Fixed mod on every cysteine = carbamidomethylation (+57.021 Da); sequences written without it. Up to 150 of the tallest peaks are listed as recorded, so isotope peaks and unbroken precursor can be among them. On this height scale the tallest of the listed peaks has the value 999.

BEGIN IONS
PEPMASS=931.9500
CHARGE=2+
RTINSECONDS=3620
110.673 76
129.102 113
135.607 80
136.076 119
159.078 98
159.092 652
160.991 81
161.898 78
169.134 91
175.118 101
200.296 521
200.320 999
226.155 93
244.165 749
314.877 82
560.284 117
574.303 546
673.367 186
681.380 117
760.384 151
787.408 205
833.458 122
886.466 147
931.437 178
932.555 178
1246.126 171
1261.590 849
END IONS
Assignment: GSTWGLGGTCVNVGCIPK
Est. probability: 0.90
PTMs: only the fixed ones; Chemical formula: C79H127N23O25S2; Calculated mass: 1861.8815 Da; Share of listed intensity explained: 51%; From protein: thioredoxin-disulfide reductase (NADPH) (Trxr-1, A0A7M6W8H4); Neutral mass: 1861.885 Da; Residues the ladder does not order: G1-L6, G7-C10, G14-I16, P17-K18
Fragment annotation: 129.102 -> y1-H2O, 159.092 -> imm. W, 226.155 -> y2-H2O, 244.165 -> y2, 574.303 -> y5, 673.367 -> y6, 787.408 -> y7, 886.466 -> y8, 1261.590 -> y12

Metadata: The sample was prepared from Apis mellifera. The peptides result from digestion with trypsin. The measurements were made on Q Exactive.